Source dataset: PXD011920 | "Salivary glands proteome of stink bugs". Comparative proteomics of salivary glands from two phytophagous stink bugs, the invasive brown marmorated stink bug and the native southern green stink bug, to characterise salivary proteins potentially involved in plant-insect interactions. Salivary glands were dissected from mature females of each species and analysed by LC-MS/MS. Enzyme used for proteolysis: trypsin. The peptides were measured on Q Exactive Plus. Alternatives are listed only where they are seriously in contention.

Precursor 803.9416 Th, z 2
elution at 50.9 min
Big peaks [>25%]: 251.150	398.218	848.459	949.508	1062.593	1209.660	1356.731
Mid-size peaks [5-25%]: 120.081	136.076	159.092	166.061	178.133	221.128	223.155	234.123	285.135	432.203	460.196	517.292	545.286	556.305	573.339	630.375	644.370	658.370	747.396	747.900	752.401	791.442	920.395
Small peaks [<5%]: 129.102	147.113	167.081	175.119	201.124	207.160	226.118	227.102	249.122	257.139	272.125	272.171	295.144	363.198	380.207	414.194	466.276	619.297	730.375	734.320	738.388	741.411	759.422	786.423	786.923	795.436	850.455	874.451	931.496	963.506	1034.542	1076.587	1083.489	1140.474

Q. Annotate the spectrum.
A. [(120.081, "immonium F"), (175.119, "y1"), (223.155, "a2"), (251.150, "b2"), (257.139, "internal HF-28"), (285.135, "internal HF"), (295.144, "internal FF"), (363.198, "y3"), (380.207, "b3-18"), (398.218, "b3"), (432.203, "internal HFF"), (517.292, "a4"), (545.286, "b4"), (556.305, "y5-17"), (573.339, "y5"), (630.375, "a5"), (644.370, "y6"), (658.370, "b5"), (738.388, "y13-18^2+"), (741.411, "b6-18"), (747.396, "y13^2+"), (747.900, "y13^2+ isotope"), (759.422, "b6"), (791.442, "y7"), (848.459, "y8"), (931.496, "y9-18"), (949.508, "y9"), (963.506, "b8"), (1034.542, "b9"), (1062.593, "y10"), (1209.660, "y11"), (1356.731, "y12")]

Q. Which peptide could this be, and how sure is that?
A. LHFFITGFAPLTSR
Chance of being right: 0.99

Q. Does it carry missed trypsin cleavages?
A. There are none.

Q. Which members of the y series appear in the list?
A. y1, y3, y5, y6, y7, y8, y9, y10, y11, y12 and y13.